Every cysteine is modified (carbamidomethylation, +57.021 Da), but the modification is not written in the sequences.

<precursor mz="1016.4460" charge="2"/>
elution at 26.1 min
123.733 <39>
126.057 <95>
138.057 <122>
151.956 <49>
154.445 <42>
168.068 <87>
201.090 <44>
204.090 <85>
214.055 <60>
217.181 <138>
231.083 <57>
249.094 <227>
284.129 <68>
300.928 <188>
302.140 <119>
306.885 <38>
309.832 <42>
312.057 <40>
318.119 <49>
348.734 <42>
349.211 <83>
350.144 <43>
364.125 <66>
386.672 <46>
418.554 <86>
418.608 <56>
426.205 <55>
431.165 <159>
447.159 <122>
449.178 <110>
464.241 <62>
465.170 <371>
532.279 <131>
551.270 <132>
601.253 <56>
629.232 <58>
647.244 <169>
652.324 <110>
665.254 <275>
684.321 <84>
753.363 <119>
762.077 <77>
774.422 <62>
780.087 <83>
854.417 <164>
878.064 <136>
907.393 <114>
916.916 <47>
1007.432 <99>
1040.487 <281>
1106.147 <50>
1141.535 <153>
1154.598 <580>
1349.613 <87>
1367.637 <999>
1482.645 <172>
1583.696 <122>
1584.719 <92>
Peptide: AETM(+15.99)TDPETGETTTSDTTK, 0.99
Modified residues: oxidation on M4 | Calculated mass: 2030.8474 Da | Intensity explained: 62% | Backbone bonds with an ion: 13 of 18 | Protein: Transporter (RAK27_06605, A0AAW9JUR0) | Residues: 134-152 | Protein's organism: Carnobacterium maltaromaticum | Neutral mass: 2030.877 Da | Order not shown by the fragments: A1-E2, P7-E8, G10-E11, T17-K19
Labelled peaks: 349.211: y3 | 464.241: y4 | 551.270: y5 | 652.324: y6 | 753.363: y7 | 854.417: y8 | 1040.487: y10 | 1141.535: y11 | 1367.637: y13 | 684.321: y13(2+) | 1482.645: y14 | 1583.696: y15 | 201.090: b2 | 302.140: b3 | 449.178: b4 | 665.254: b6 | 1349.613: y13-H2O | 907.393: y17-H2O(2+) | 284.129: b3-H2O | 431.165: b4-H2O | 601.253: b6-CH4SO | 647.244: b6-H2O | 1007.432: precursor-H2O(2+) | 231.083: int TM(+15.99)-H2O | 249.094: int TM(+15.99) | 350.144: int TM(+15.99)T | 364.125: int M(+15.99)TD | 465.170: int TM(+15.99)TD

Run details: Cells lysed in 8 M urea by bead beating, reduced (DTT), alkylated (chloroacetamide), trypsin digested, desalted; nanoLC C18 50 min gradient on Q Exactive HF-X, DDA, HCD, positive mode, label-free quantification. Sample details: material: bacterial cells; medium: meat simulation medium; time: exponential growth phase. Digestion: trypsin. The measurements used Q Exactive HF-X as the mass spectrometer and HCD for fragmentation.